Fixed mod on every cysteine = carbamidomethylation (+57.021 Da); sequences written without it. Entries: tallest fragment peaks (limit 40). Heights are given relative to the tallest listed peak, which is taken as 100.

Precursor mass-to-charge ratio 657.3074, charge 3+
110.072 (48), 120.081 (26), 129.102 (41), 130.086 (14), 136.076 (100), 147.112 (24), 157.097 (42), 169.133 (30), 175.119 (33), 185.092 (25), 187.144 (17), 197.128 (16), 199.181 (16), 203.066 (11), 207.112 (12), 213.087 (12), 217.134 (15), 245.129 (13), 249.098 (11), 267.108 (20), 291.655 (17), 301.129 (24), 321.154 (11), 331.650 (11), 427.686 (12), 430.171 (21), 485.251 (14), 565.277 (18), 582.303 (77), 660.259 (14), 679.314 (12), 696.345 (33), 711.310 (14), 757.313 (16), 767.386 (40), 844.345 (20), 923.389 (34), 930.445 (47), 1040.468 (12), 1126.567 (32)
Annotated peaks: {"y1": 175.119, "y3": 485.251, "y4": 582.303, "y4^2": 291.655, "y5": 696.345, "y6": 767.386, "y7": 930.445, "y9": 1126.567, "b2": 185.092, "b7": 844.345, "b9": 1040.468, "y2-NH3": 321.154, "y4-NH3": 565.277, "y5-NH3": 679.314, "b8-H2O": 923.389, "a2": 157.097, "internal-PV-CO": 169.133, "internal-PV": 197.128, "internal-PF-CO": 217.134, "internal-PF": 245.129, "internal-HE-H2O": 249.098, "internal-HE": 267.108, "internal-YH": 301.129, "internal-EYH": 430.171, "internal-PTEYHE": 757.313, "immonium H": 110.072, "immonium F": 120.081, "immonium Y": 136.076}
Proposed sequence: SPTEYHEPVYANPFYR
Est. probability: 99%
Modified residues: none
Chemical formula: C92H124N22O27
Calculated monoisotopic mass: 1968.9006 Da
Precursor mass error: -0.1 ppm
Taxon: Homo sapiens
Order not shown by the fragments: S1-P2, T3-E7, P8-V9, F14-Y15

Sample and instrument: Organism(s): Homo sapiens. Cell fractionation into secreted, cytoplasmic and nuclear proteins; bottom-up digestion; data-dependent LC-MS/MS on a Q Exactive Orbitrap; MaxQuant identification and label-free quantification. Conditions of this sample: strain: primary human umbilical vein endothelial cells (HUVEC); material: cells; extract: nuclear protein fraction; treatment: untreated control; method: Q Exactive, data-dependent label-free. Protease used: trypsin. The spectra were recorded with HCD fragmentation.